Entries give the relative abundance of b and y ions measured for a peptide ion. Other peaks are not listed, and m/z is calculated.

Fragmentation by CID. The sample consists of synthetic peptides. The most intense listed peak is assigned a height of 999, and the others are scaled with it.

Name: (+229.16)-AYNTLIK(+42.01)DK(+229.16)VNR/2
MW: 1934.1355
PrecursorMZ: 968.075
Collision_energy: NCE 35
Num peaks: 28
301.207 60 b1
388.230 20 y3
464.271 60 b2
538.321 50 b7^2+
572.356 20 y7^2+
578.314 110 b3
628.898 10 y8^2+
679.361 150 b4
736.443 30 y10^2+
745.488 999 y4
774.464 90 b9^2+
792.445 240 b5
817.975 80 y11^2+
823.998 50 b10^2+
860.515 140 y5
881.019 130 b11^2+
905.529 230 b6
1030.621 190 y6
1075.635 120 b7
1143.705 160 y7
1190.662 729 b8
1256.789 110 y8
1357.836 80 y9
1471.879 90 y10
1547.920 20 b9
1634.943 80 y11
1646.988 20 b10
1761.031 90 b11

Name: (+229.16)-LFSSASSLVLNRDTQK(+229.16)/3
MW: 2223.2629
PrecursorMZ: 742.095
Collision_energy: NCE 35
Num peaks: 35
343.254 250 b1
376.276 200 y1
438.759 30 y5^2+
490.323 130 b2
495.780 40 y6^2+
504.334 80 y2
552.322 50 y7^2+
577.355 80 b3
601.856 60 y8^2+
605.382 410 y3
658.398 60 y9^2+
664.387 80 b4
701.914 30 y10^2+
720.409 350 y4
735.424 40 b5
752.938 40 b12^2+
780.949 30 y12^2+
810.451 599 b13^2+
822.456 50 b6
824.465 170 y13^2+
860.975 60 b14^2+
867.981 430 y14^2+
876.510 40 y5
909.488 90 b7
925.004 170 b15^2+
941.515 999 y15^2+
990.553 80 y6
1022.572 90 b8
1103.637 30 y7
1121.640 110 b9
1202.705 20 y8
1234.724 30 b10
1348.767 10 b11
1489.854 10 y11
1619.895 10 b13

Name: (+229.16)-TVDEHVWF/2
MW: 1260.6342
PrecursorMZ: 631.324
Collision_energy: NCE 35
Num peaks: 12
352.166 230 y2
406.211 739 b5^2+
451.234 40 y3
455.745 999 b6^2+
466.219 40 y7^2+
545.313 290 b3
548.785 979 b7^2+
588.293 40 y4
674.356 120 b4
717.336 110 y5
811.415 220 b5
910.483 779 b6

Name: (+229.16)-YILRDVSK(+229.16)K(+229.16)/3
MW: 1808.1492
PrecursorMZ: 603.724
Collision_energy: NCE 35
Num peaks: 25
188.642 20 y1^2+
367.270 20 y2^2+
376.276 250 y1
388.255 40 b4^2+
393.234 100 b1
410.786 70 y3^2+
445.768 220 b5^2+
460.321 999 y4^2+
495.303 30 b6^2+
506.318 110 b2
517.834 240 y5^2+
538.819 20 b7^2+
595.885 70 y6^2+
619.402 60 b3
652.427 120 y7^2+
708.969 300 y8^2+
717.448 200 b8^2+
733.534 100 y2
775.503 50 b4
820.566 100 y3
890.530 270 b5
919.634 140 y4
989.598 20 b6
1034.661 40 y5
1076.630 10 b7

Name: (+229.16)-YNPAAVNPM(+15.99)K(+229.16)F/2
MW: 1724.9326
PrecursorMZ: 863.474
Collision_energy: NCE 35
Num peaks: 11
393.234 200 b1
507.276 799 b2
675.366 200 b4
746.403 400 b5
767.432 599 y4
780.934 599 b10^2+
845.472 999 b6
881.475 400 y5
959.515 599 b7
1219.671 599 y9
1333.714 200 y10

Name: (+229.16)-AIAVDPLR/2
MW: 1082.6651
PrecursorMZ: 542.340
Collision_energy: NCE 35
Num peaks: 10
175.119 30 y1
301.207 20 b1
385.256 939 y3
414.291 20 b2
485.328 20 b3
584.397 20 b4
670.388 10 y6
699.424 999 b5
783.472 10 y7
909.561 20 b7

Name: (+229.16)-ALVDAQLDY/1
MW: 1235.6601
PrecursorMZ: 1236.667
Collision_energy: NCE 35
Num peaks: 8
414.291 90 b2
513.360 130 b3
628.387 559 b4
699.424 150 b5
827.482 470 b6
936.467 10 y8
940.567 400 b7
1055.593 999 b8

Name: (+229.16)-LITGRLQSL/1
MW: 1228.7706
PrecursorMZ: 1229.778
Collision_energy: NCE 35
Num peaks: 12
343.254 71 b1
456.338 454 b2
557.386 343 b3
614.407 182 b4
616.378 50 y5
673.399 151 y6
770.509 858 b5
774.447 161 y7
883.593 313 b6
887.531 192 y8
1011.651 414 b7
1098.683 999 b8

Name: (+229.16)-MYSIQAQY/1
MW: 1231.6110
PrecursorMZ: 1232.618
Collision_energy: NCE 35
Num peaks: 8
361.211 30 b1
524.274 150 b2
611.306 270 b3
724.390 320 b4
852.449 789 b5
872.415 10 y7
923.486 659 b6
1051.544 999 b7

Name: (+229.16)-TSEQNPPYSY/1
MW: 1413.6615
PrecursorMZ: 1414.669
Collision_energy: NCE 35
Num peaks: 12
418.250 20 b2
529.229 20 y4
547.292 110 b3
626.282 270 y5
675.351 210 b4
740.325 10 y6
789.394 999 b5
868.384 20 y7
886.447 180 b6
983.500 20 b7
1146.563 300 b8
1233.595 320 b9

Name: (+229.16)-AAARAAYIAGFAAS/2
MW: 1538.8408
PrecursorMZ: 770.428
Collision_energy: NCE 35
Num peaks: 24
301.207 30 b1
372.244 20 b2
452.214 30 y5
452.764 10 b7^2+
509.306 30 b8^2+
544.824 60 b9^2+
573.335 250 b10^2+
584.809 80 y12^2+
599.383 30 b4
620.328 20 y13^2+
636.335 20 y7
646.869 649 b11^2+
670.420 50 b5
682.388 999 b12^2+
717.906 999 b13^2+
741.457 180 b6
870.436 10 y9
904.520 40 b7
1017.604 70 b8
1088.641 60 b9
1145.663 50 b10
1239.648 40 y13
1292.731 30 b11
1363.768 10 b12

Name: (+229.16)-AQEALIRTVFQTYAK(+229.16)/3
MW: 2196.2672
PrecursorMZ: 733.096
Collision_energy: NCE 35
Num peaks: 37
301.207 130 b1
356.216 10 y4^2+
376.276 480 y1
429.266 120 b2
447.313 270 y2
493.779 30 y6^2+
506.311 160 b7^2+
543.313 60 y7^2+
556.835 70 b8^2+
558.308 270 b3
593.837 50 y8^2+
606.369 50 b9^2+
610.376 330 y3
629.346 150 b4
671.888 110 y9^2+
679.903 190 b10^2+
711.424 999 y4
742.430 270 b5
743.933 220 b11^2+
784.972 130 y11^2+
794.456 240 b12^2+
820.490 659 y12^2+
839.482 170 y5
855.514 400 b6
875.988 150 b13^2+
885.012 270 y13^2+
911.507 320 b14^2+
949.041 250 y14^2+
986.551 180 y6
1011.615 430 b7
1085.619 60 y7
1112.662 10 b8
1186.667 90 y8
1211.731 40 b9
1358.799 20 b10
1486.858 20 b11
1750.969 20 b13